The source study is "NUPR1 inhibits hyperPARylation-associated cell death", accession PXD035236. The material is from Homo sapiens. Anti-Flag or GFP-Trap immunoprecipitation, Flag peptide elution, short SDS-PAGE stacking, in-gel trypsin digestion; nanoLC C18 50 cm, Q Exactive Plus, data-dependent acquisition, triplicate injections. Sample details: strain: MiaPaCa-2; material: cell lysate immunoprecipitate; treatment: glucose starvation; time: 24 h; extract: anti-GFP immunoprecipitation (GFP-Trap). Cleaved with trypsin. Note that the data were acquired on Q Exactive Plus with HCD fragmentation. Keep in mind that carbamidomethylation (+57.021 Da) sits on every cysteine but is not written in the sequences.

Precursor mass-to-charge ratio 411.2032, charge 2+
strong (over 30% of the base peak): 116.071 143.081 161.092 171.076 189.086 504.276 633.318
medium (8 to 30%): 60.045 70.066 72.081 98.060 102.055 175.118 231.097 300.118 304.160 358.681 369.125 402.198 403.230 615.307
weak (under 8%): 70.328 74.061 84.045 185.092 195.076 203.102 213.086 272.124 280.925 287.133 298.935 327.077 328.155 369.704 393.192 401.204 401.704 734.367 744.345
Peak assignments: 175.118 y1 +R, 304.160 y2 +E, 403.230 y3 +V, 504.276 y4 +T, 633.318 y5 +E, 734.367 y6 +T, 189.086 b2 +ST, 287.133 y2-NH3, 615.307 y5-H2O, 358.681 y6-H2O(2+), 171.076 b2-H2O, 300.118 b3-H2O, 60.045 a1, 161.092 a2, 402.198 parent-H2O(2+), 203.102 int(TE-CO), 213.086 int(TE-H2O), 231.097 int(TE), 72.081 immonium V, 74.061 immonium T, 84.045 immonium E-H2O, 102.055 immonium E
Sequence: STETVER
Reliability: firm, 99%
Other possibilities: none
Mods: none | Intensity explained: 77% | Backbone bonds with an ion: 6 of 6 | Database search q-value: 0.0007 | Neutral mass: 820.392 Da